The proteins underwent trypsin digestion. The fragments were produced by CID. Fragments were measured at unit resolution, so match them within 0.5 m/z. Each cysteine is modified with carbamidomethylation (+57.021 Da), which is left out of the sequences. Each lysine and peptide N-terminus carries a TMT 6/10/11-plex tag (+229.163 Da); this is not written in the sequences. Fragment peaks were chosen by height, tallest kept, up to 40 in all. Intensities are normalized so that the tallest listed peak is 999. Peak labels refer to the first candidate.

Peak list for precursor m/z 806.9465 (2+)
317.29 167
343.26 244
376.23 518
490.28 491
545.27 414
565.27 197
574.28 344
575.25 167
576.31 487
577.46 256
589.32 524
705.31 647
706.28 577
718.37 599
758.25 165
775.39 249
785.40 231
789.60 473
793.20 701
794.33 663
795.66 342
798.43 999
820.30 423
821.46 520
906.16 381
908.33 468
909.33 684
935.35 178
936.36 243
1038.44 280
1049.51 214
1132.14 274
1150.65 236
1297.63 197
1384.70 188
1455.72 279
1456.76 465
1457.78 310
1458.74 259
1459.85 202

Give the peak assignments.
376.23	y1
576.31	y3
705.31	y4
820.30	y5
935.35	y6
317.29	b1
565.27	b3
793.20	b5
908.33	b6
775.39	b5-H2O

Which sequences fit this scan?
1. SFTLDDESLK (99%)

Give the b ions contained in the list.
b1, b3, b5 and b6.

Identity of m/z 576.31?
The ion observed at m/z 576.31 is y3. It represents the last 3 residues (SLK), charge 1+.

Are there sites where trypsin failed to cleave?
Zero.

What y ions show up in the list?
y1, y3, y4, y5 and y6.